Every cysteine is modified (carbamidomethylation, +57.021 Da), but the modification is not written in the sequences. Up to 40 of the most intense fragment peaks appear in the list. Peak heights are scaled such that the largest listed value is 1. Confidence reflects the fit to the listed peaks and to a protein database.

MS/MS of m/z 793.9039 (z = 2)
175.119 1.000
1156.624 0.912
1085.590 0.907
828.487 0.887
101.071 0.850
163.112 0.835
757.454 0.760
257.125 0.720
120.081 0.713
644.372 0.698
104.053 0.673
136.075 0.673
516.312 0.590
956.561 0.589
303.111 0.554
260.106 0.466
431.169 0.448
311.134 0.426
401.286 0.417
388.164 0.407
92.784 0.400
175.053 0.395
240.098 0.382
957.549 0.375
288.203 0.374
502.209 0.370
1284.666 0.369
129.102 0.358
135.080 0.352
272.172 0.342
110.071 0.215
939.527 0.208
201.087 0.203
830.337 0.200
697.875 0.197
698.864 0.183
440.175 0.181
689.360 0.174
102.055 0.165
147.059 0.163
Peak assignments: 175.119 -> y1 +R; 288.203 -> y2 +L; 401.286 -> y3 +I; 516.312 -> y4 +D; 644.372 -> y5 +Q; 757.454 -> y6 +L; 828.487 -> y7 +A; 956.561 -> y8 +Q; 1085.590 -> y9 +E; 1156.624 -> y10 +A; 1284.666 -> y11 +Q; 175.053 -> b1 +(+43.01)-M; 303.111 -> b2 +Q; 431.169 -> b3 +Q; 502.209 -> b4 +A; 830.337 -> b7 +EQA; 939.527 -> y8-NH3; 697.875 -> y12-H2O²⁺; 147.059 -> a1; 201.087 -> int(AE); 257.125 -> int(QQ); 101.071 -> imm(Q); 102.055 -> imm(E); 104.053 -> imm(M)
Possible sequences:
1. (+43.01)-MQQAEQALQDILR, 0.99
Mods: carbamylation on the N-terminus
Molecular formula: C65H111N21O23S
Error: +3.2 ppm
Source protein: Laminin subunit gamma-2 (LAMC2, Q13753)
Protein positions: 653-665

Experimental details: The biological material was derived from Homo sapiens. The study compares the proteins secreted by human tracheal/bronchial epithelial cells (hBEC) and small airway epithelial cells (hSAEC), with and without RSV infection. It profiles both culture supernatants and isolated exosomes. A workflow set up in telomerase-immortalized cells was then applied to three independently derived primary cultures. Proteins were cut into peptides with trypsin. MS2 fragmentation method: HCD.